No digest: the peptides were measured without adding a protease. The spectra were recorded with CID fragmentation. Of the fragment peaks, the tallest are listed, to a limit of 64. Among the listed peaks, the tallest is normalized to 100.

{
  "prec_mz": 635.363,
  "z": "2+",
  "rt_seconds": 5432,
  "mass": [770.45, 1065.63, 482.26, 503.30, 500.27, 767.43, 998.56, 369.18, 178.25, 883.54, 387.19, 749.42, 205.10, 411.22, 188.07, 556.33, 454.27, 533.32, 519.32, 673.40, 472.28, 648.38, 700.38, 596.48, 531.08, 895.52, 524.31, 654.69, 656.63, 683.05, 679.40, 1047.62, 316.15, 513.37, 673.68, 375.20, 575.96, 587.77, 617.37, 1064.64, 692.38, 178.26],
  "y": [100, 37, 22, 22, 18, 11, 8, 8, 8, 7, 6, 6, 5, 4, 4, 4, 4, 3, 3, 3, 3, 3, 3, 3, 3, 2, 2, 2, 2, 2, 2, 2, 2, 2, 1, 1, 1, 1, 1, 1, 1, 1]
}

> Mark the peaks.
y1 = 205.10, y3 = 375.20, y4 = 503.30, y6 = 673.40, y7 = 770.45, y8 = 883.54, y9 = 998.56, y10^2 = 556.33, b4 = 387.19, b5 = 500.27, b8 = 767.43, b9 = 895.52, b11 = 1065.63, b11^2 = 533.32, b4-H2O = 369.18, b5-H2O = 482.26, b8-H2O = 749.42, b11-H2O = 1047.62, b11-H2O^2 = 524.31, a5 = 472.28, internal SID = 316.15

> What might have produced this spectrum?
ASIDLPGIKGLW, 99%

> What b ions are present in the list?
b4, b5, b8, b9 and b11.